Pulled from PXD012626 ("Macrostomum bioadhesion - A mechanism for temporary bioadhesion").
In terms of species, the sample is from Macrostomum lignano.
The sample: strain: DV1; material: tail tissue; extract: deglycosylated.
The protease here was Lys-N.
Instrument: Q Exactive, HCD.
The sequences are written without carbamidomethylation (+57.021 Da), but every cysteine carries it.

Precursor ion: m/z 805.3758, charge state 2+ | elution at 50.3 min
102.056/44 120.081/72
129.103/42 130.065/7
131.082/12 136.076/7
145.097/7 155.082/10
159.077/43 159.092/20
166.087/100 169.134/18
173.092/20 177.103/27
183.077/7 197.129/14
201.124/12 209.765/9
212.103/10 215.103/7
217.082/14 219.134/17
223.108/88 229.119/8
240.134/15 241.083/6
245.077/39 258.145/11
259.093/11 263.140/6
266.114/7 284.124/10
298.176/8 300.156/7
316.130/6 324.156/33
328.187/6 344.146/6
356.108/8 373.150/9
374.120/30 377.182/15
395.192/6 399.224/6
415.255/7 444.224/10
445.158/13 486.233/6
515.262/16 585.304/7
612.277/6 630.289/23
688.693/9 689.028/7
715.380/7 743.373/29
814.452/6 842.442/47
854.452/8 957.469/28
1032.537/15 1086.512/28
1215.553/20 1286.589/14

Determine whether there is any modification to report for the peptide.
No, there is none to report.

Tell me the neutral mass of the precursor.
1608.737 Da, from (m/z − 1.00728) × 2.

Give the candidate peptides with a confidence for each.
KEWADLVDEEATGF, probability 99%

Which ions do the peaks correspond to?
  102.056 immonium E
  120.081 immonium F
  131.082 TG-CO internal
  145.097 AT-CO internal
  155.082 AT-H2O internal
  159.077 TG internal
  159.092 immonium W
  166.087 y1
  173.092 AT internal
  201.124 DL-CO internal
  215.103 VD internal
  217.082 DE-CO internal
  223.108 y2
  229.119 DL internal
  240.134 b2-H2O
  241.083 EE-H2O internal
  245.077 DE internal
  258.145 b2
  259.093 EE internal
  300.156 ADL internal
  316.130 EW internal
  324.156 y3
  328.187 DLV internal
  344.146 VDE internal
  356.108 DEE-H2O internal
  373.150 WAD internal
  374.120 DEE internal
  377.182 y4-H2O
  395.192 y4
  399.224 ADLV internal
  444.224 b3
  445.158 DEEA internal
  486.233 WADL internal
  515.262 b4
  612.277 b5-H2O
  630.289 b5
  715.380 a6
  743.373 b6
  814.452 a7
  842.442 b7
  957.469 b8
  1086.512 b9
  1215.553 b10
  1286.589 b11

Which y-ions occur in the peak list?
y1, y2, y3 and y4.

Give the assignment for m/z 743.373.
The ion b6 gives the peak at m/z 743.373; it corresponds to the first 6 residues (KEWADL), charge 1+.

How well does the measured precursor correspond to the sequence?
The calculated value is m/z 805.3727, and the resulting error is +3.9 ppm.

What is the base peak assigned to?
m/z: 166.087 | Ion: y1 | Description: the last residue (F), charge 1+